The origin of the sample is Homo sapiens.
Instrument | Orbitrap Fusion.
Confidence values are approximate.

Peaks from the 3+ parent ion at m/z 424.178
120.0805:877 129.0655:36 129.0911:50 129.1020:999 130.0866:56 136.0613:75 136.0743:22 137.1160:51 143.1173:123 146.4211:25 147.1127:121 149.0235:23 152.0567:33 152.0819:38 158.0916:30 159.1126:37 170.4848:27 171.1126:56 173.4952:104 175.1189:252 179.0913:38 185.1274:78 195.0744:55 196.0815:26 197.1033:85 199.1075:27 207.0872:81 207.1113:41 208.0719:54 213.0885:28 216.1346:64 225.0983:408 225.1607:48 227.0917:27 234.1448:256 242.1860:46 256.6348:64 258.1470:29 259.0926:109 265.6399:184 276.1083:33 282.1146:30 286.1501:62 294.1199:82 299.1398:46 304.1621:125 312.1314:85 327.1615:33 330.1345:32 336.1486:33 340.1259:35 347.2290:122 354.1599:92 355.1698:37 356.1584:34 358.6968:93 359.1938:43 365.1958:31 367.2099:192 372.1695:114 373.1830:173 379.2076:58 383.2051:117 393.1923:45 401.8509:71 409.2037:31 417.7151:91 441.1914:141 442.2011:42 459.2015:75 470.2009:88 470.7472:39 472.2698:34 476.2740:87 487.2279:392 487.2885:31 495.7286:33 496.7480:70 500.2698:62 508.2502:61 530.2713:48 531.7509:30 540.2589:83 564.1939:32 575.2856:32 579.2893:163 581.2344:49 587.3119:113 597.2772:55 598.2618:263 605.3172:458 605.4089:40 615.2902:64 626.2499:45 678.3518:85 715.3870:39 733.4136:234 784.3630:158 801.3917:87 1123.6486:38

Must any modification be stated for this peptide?
Yes. Modification entry: phosphorylation on S8.

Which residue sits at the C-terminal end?
R, that is, arginine.

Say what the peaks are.
175.1189 y(1) +R
304.1621 y(2) +E
372.1695 b(3) +FSH
459.2015 b(4) +S
158.0916 y(1)-NH3
286.1501 y(2)-H2O
373.1830 y(3)-H3PO4
487.2279 y(4)-H3PO4
615.2902 y(5)-H3PO4
801.3917 y(7)-H3PO4
354.1599 b(3)-H2O
441.1914 b(4)-H2O
540.2589 b(5)-H2O
207.1113 a(2)
294.1199 internal SHS-H2O
312.1314 internal SHS
120.0805 F immonium
355.1698 b(3)-H2O 13C
442.2011 b(4)-H2O 13C

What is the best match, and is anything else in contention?
FSHSVQNS[Phospho]ER - 0.99

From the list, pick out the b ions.
b3 and b4.

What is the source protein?
Late secretory pathway protein AVL9 homolog (AVL9, Q8NBF6), residues 579 to 588.